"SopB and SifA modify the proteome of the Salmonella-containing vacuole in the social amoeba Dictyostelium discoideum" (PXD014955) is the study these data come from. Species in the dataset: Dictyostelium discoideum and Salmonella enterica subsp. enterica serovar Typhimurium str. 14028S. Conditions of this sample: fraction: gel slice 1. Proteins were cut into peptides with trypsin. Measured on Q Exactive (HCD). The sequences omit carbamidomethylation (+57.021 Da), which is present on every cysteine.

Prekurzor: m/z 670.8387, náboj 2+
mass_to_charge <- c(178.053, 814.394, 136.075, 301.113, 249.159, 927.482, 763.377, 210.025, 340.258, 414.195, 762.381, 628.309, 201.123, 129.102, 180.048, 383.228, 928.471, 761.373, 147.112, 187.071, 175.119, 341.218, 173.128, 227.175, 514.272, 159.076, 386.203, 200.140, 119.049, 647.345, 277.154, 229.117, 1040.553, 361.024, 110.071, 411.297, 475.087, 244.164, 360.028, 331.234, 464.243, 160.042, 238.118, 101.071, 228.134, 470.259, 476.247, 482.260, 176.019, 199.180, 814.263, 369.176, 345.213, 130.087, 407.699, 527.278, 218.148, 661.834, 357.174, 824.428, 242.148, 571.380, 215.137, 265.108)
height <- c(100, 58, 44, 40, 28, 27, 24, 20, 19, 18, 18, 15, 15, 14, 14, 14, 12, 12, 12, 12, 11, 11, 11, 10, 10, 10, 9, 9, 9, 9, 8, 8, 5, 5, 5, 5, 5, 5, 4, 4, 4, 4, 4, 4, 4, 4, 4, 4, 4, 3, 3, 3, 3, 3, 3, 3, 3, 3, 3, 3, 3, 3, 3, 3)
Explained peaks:
immonium H 110.071
a2 159.076
y1 175.119
b2 187.071
b3 301.113
int NLI 341.218
a4 386.203
y6++ 407.699
b4 414.195
y7++ 464.243
y4 514.272
b5 527.278
y5 628.309
precursor-H2O++ 661.834
y6 814.394
y7 927.482
y8 1040.553
Rank 1: DANLIWNHTTR
Match probability: 99%
Alternatives: none close
Modified residues: none; Mass error: -0.3 ppm; Bonds covered: 7 of 10; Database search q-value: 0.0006; Protein: J domain-containing protein (dnajc13, Q54LZ3); Residues: 825-835; Taxon: Dictyostelium discoideum; Order taken from the database: D1-A2, H8-T10